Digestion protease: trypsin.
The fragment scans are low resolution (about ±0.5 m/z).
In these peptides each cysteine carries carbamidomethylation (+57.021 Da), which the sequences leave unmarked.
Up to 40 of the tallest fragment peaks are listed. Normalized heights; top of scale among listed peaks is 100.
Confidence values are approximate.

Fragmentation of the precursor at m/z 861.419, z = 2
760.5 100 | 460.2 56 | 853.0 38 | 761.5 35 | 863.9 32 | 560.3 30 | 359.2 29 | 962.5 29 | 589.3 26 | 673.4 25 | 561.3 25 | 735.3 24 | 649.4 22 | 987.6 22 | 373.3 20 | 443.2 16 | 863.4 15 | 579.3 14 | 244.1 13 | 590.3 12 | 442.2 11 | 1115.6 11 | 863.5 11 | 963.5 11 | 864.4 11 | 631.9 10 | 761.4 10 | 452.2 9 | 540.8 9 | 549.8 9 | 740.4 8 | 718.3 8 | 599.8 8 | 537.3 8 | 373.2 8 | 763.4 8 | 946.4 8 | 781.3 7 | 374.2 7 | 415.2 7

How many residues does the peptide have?
15 residues in total.

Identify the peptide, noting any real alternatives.
NEDTFQQVSLNDIAK
Match probability: 99%

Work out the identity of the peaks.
[(244.1, "b2"), (359.2, "b3"), (442.2, "b4-H2O"), (443.2, "b4-NH3"), (460.2, "b4"), (560.3, "y5"), (579.3, "a5"), (589.3, "b5-H2O"), (631.9, "y11^2"), (673.4, "y6"), (718.3, "b6-NH3"), (735.3, "b6"), (760.5, "y7"), (761.4, "y7 isotope"), (863.4, "b7"), (962.5, "b8"), (963.5, "b8 isotope"), (987.6, "y9"), (1115.6, "y10")]